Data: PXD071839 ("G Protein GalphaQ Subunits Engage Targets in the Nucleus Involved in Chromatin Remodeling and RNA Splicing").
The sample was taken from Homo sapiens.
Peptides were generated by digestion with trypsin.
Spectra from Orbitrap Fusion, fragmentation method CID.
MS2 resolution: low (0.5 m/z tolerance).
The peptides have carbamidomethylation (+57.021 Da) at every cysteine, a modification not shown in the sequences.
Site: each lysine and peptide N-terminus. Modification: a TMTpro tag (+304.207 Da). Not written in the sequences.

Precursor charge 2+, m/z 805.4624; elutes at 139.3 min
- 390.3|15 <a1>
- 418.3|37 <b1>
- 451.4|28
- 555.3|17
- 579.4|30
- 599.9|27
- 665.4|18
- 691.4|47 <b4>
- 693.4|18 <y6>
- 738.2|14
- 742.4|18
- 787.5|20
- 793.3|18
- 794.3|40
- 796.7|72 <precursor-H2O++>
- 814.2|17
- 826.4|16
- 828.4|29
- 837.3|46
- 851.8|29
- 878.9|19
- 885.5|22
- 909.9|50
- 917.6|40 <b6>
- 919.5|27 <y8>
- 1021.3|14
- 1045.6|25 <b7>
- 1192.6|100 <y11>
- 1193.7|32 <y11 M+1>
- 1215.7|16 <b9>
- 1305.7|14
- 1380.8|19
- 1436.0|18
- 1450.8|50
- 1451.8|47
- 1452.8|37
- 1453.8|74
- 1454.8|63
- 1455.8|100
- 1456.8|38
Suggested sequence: LGSELIQGLGYR (0.99)
PTMs: only the fixed ones
Formula: C66[13C]7H121N17[15N]2O21
Intensity explained: 32%
Bond coverage: 5 of 11
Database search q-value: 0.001
Source protein: Cell surface hyaluronidase CEMIP2 (CEMIP2, Q9UHN6)
Residues: 334-345
Organism: Homo sapiens
Residues the ladder does not order: G2-E4, G8-L9, G10-R12